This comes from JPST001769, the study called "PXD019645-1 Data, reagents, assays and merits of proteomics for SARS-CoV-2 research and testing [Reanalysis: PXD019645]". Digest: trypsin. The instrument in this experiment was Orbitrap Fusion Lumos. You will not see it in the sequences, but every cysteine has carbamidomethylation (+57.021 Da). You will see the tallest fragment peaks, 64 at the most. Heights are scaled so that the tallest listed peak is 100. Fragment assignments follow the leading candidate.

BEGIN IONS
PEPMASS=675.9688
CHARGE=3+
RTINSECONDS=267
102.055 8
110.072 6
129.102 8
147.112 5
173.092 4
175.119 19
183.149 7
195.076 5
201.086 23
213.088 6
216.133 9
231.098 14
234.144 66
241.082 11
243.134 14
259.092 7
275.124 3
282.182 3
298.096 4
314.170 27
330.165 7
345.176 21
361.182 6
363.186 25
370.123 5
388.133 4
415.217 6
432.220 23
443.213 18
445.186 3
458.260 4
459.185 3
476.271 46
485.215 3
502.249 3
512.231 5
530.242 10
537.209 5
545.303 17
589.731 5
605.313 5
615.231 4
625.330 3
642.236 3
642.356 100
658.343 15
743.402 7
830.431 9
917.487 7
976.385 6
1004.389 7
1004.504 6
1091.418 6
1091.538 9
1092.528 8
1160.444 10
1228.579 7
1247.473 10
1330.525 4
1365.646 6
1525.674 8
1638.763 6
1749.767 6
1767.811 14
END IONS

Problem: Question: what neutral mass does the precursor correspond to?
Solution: The neutral mass is 2024.885 Da, from (m/z − 1.00728) × 3.

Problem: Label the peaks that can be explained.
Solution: 175.12 -> y1, 361.18 -> y3, 432.22 -> y4, 545.30 -> y5, 642.36 -> y6, 743.40 -> y7, 830.43 -> y8, 1004.50 -> y10, 1091.54 -> y11, 1228.58 -> y12, 1365.65 -> y13, 1525.67 -> y14, 1638.76 -> y15, 1767.81 -> y16, 259.09 -> b2, 388.13 -> b3, 625.33 -> y6-NH3, 241.08 -> b2-H2O, 370.12 -> b3-H2O, 459.19 -> b7-H2O++, 1004.39 -> b8-H2O, 1091.42 -> b9-H2O, 589.73 -> b10-H2O++, 102.06 -> a1, 231.10 -> a2, 243.13 -> int. EL, 275.12 -> int. HH, 282.18 -> int. PLA, 298.10 -> int. CH, 110.07 -> imm. H

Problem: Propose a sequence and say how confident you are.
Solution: {"EEELCHHSSSSTPLAADR": "99%"}

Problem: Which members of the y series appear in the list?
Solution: y1, y3, y4, y5, y6, y7, y8, y10, y11, y12, y13, y14, y15 and y16.

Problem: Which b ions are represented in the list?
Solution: b2 and b3.